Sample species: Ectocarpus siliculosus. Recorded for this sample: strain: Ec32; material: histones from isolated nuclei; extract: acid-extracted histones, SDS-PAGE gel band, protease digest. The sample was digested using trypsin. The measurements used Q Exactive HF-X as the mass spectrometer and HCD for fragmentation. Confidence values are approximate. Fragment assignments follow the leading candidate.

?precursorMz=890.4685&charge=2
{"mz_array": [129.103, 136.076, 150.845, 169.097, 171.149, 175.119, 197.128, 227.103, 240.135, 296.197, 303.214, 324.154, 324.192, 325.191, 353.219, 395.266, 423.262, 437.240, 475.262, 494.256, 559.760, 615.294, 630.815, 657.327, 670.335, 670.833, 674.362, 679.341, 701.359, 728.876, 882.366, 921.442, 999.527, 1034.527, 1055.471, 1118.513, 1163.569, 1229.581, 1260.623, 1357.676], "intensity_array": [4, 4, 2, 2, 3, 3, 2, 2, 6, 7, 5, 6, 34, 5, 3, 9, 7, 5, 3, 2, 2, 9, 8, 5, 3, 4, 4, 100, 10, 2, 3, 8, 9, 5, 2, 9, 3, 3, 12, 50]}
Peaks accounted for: y2 at 303.21, y4 at 475.26, y6 at 701.36, y8 at 921.44, y9 at 1034.53, y10 at 1163.57, y11 at 1260.62, y11^2 at 630.82, y12 at 1357.68, y12^2 at 679.34, y13^2 at 728.88, b3 at 324.19, b4 at 423.26, y1-H2O at 129.10, y12-H2O^2 at 670.34, y12-NH3^2 at 670.83, a2 at 197.13, a3 at 296.20, a4 at 395.27, int(PE) at 227.10, int(PPE) at 324.15, int(PPEL) at 437.24, int(PPELGY) at 657.33, imm(Y) at 136.08
Suggested sequence: [-17.0265]-QIVVPPELGYPEGDRK (prob. 0.99)
Modifications: cyclisation to pyroglutamate on the N-terminus
Monoisotopic mass: 1778.9203 Da
Protein: peptidylprolyl isomerase (Esi_0176_0065, D8LGT5)
Protein positions: 216-231
Protein's organism: Ectocarpus siliculosus
Neutral mass: 1778.922 Da